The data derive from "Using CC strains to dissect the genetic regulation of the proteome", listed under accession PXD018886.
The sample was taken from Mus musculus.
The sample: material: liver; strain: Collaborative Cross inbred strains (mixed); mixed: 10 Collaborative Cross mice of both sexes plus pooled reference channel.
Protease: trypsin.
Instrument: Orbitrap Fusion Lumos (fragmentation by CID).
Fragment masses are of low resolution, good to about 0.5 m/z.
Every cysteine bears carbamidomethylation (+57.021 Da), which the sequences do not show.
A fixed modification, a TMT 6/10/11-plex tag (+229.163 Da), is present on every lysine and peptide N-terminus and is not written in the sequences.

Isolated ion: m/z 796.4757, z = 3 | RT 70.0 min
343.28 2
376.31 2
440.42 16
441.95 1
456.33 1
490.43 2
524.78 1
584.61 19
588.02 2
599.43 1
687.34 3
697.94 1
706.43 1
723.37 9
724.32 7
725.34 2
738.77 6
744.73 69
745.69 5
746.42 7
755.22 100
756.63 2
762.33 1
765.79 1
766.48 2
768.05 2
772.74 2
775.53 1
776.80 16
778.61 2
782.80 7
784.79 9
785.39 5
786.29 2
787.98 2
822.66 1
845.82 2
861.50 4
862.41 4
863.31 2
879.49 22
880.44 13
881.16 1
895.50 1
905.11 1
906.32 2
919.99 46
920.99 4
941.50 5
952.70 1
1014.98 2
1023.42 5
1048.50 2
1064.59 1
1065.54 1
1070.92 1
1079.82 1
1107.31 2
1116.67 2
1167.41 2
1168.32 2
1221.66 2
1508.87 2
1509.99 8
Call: IIGATNRPDIIDPAILRPGR [high, 85%]
Elemental formula: C103[13C]4H184N31[15N]O29
Calculated monoisotopic mass: 2386.4012 Da
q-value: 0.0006
From protein: Transitional endoplasmic reticulum ATPase (Vcp, Q01853)
Cleavage: one end was not made by the enzyme
Fragment annotation:
440.42 y8 2+ or y12-H2O 3+
584.61 b4 or b9 2+
687.34 b17 3+
738.77 b19 3+
755.22 b12 2+
782.80 y7
879.49 y8
880.44 y8 13C
1023.42 y19 2+
1508.87 b12